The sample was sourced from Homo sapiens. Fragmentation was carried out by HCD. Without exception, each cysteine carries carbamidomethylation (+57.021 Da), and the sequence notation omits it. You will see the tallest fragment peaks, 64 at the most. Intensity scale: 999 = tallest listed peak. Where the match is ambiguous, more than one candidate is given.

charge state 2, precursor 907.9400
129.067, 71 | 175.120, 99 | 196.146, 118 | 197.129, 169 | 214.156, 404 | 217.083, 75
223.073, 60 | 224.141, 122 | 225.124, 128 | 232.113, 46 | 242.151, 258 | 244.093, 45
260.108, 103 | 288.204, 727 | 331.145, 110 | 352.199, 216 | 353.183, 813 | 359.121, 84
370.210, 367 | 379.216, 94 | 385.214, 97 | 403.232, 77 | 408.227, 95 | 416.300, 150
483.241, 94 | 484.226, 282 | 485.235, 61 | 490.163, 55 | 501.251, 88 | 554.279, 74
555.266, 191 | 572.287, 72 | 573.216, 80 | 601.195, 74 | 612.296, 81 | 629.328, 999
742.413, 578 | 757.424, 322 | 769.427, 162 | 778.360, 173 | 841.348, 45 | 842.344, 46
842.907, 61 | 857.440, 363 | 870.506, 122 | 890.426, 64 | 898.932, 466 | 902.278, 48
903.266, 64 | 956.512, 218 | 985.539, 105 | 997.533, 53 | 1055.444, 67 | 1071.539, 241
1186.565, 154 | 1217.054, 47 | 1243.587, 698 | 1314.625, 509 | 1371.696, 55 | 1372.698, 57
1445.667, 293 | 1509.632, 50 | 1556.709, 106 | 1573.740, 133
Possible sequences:
- QIQMAGDDVDLPEDLR | 99%
Molecular formula: C75H123N21O29S
Error: +7.6 ppm
Protein match: Complexin-4 (CPLX4, Q7Z7G2)
Protein's organism: Homo sapiens
Precursor neutral mass: 1813.865 Da
Fragment matches:
129.067, 71 "internal-AG" | 175.120, 99 "y1" | 196.146, 118 "unknown" | 197.129, 169 "unknown" | 214.156, 404 "a2" | 217.083, 75 "unknown"
223.073, 60 "unknown" | 224.141, 122 "b2-H2O" | 225.124, 128 "b2-NH3" | 232.113, 46 "internal-QM-CO" | 242.151, 258 "b2" | 244.093, 45 "internal-AGD"
260.108, 103 "internal-QM" | 288.204, 727 "y2" | 331.145, 110 "internal-QMA" | 352.199, 216 "b3-H2O" | 353.183, 813 "b3-NH3" | 359.121, 84 "internal-AGDD"
370.210, 367 "b3" | 379.216, 94 "unknown" | 385.214, 97 "unknown" | 403.232, 77 "y3" | 408.227, 95 "unknown" | 416.300, 150 "unknown"
483.241, 94 "b4-H2O" | 484.226, 282 "b4-NH3" | 485.235, 61 "unknown" | 490.163, 55 "unknown" | 501.251, 88 "b4" | 554.279, 74 "b5-H2O"
555.266, 191 "b5-NH3" | 572.287, 72 "b5" | 573.216, 80 "unknown" | 601.195, 74 "unknown" | 612.296, 81 "y5-NH3" | 629.328, 999 "y5"
742.413, 578 "y6" | 757.424, 322 "unknown" | 769.427, 162 "unknown" | 778.360, 173 "y14-H2O++" | 841.348, 45 "b8-H2O" | 842.344, 46 "b8-NH3"
842.907, 61 "unknown" | 857.440, 363 "y7" | 870.506, 122 "unknown" | 890.426, 64 "unknown" | 898.932, 466 "parent-H2O++" | 902.278, 48 "unknown"
903.266, 64 "unknown" | 956.512, 218 "y8" | 985.539, 105 "unknown" | 997.533, 53 "unknown" | 1055.444, 67 "b10-H2O" | 1071.539, 241 "y9"
1186.565, 154 "y10" | 1217.054, 47 "unknown" | 1243.587, 698 "y11" | 1314.625, 509 "y12" | 1371.696, 55 "unknown" | 1372.698, 57 "unknown"
1445.667, 293 "y13" | 1509.632, 50 "unknown" | 1556.709, 106 "y14-NH3" | 1573.740, 133 "unknown"